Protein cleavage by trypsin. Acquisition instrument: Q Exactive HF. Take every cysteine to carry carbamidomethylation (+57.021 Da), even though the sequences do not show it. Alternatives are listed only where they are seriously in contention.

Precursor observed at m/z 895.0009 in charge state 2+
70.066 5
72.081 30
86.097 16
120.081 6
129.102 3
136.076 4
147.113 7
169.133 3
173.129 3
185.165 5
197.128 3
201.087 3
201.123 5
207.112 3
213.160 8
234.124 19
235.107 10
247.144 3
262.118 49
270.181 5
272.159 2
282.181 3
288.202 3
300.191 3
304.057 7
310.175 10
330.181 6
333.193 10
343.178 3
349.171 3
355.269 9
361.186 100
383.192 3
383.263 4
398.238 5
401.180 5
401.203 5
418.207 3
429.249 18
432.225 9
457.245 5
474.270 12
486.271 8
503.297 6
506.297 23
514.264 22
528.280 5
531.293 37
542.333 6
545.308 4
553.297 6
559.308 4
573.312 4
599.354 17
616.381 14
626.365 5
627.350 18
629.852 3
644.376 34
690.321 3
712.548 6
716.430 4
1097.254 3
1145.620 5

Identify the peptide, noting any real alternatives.
NFVLGLPTGSSPLPVYK
Certainty: almost certain

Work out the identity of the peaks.
| m/z | ion |
|---|---|
| 70.066 | imm(P) |
| 72.081 | imm(V) |
| 86.097 | imm(L/I) |
| 120.081 | imm(F) |
| 129.102 | y1-H2O |
| 136.076 | imm(Y) |
| 147.113 | y1 |
| 169.133 | internal PV-CO |
| 185.165 | internal VL-CO |
| 197.128 | internal PV |
| 213.160 | internal VL |
| 234.124 | a2 |
| 247.144 | internal FV |
| 262.118 | b2 |
| 270.181 | internal VLG |
| 310.175 | y2 |
| 333.193 | a3 |
| 343.178 | b3-H2O |
| 361.186 | b3 |
| 383.263 | internal VLGL |
| 457.245 | b4-NH3 |
| 474.270 | b4 |
| 503.297 | a5 |
| 506.297 | y4 |
| 514.264 | b5-NH3 |
| 531.293 | b5 |
| 573.312 | y11++ |
| 616.381 | a6 |
| 626.365 | b6-H2O |
| 627.350 | b6-NH3 |
| 629.852 | y12++ |
| 644.376 | b6 |
| 716.430 | y6 |
| 1145.620 | y11 |

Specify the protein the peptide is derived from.
Glucosamine-6-phosphate isomerase (CNAG_06098, J9VVN4), residues 35 to 51.